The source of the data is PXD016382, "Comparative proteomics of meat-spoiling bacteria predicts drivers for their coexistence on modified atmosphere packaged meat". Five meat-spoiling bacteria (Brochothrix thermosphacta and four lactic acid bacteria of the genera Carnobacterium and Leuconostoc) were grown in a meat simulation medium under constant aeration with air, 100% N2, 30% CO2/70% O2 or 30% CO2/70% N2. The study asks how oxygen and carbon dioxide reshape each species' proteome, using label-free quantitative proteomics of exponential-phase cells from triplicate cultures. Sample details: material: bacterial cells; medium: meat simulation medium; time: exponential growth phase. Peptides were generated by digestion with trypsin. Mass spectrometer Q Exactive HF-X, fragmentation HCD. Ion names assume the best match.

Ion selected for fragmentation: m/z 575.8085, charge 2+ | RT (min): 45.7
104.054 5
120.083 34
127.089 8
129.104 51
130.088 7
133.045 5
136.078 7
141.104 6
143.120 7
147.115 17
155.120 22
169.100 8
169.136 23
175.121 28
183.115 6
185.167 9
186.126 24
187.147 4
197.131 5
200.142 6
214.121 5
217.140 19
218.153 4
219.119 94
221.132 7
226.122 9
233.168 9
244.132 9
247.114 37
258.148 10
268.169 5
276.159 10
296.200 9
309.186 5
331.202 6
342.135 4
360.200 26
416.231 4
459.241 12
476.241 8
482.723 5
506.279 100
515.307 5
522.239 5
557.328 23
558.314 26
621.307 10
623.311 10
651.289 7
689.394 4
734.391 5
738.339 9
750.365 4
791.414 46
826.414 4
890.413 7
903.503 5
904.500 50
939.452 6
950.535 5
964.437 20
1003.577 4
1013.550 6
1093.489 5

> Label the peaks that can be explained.
175.121: y1+
506.279: y4+
621.307: y5+
734.391: y6+
791.414: y7+
904.500: y8+
1003.577: y9+
247.114: b2+
360.200: b3+
183.115: b2-CH4SO+
296.200: b3-CH4SO+
219.119: a2+
141.104: int(PA-CO)
169.100: int(PA)
104.054: immonium M
136.078: immonium Y

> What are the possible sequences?
M[+15.9949]VLGLDPAYR (99%)
Probably mixed in: IMDKFEPEDFAEEK (3+, m/z 576.61): y1+ 147.115, y2+ 276.159, y4+ 476.241, y5+ 623.311, y6+ 738.339, y8+ 964.437, y9+ 1093.489